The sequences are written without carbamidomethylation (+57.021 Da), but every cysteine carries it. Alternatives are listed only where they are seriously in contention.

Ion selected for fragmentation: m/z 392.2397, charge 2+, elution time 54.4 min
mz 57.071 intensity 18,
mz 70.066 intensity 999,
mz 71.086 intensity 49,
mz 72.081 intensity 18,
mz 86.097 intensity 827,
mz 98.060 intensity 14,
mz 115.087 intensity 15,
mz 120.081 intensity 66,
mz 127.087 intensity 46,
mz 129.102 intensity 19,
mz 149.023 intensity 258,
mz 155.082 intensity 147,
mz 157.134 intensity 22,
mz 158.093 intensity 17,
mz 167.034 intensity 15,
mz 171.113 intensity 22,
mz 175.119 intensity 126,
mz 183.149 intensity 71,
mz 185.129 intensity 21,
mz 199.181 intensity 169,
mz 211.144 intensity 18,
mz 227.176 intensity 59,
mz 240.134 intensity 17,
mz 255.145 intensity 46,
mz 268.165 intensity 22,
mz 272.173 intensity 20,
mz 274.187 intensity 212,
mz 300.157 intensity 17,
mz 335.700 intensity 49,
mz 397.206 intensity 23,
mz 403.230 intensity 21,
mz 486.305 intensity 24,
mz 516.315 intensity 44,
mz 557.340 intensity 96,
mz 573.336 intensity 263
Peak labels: 70.066 -> P immonium, 86.097 -> L/I immonium, 573.336 -> y(5), 274.187 -> y(2), 155.082 -> PG internal, 175.119 -> y(1), 183.149 -> a(2), 335.700 -> y(6)++, 127.087 -> PG-CO internal, 516.315 -> y(4), 397.206 -> PGLE internal, 268.165 -> b(3), 171.113 -> GL internal, 403.230 -> y(3), 211.144 -> b(2), 72.081 -> V immonium, 300.157 -> GLE internal, 158.093 -> y(1)-NH3
Candidates:
1. LPGLEVR: 99%
Mods: none
Elemental formula: C35H62N10O10
Monoisotopic mass: 782.4650 Da
Explained intensity: 76%
Order taken from the database: none

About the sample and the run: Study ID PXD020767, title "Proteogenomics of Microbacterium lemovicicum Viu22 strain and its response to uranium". The sample material stems from Microbacterium sp. LEw-1055. Recorded for this sample: strain: Viu22. Digestion protease: trypsin. Spectrometer: Q Exactive HF.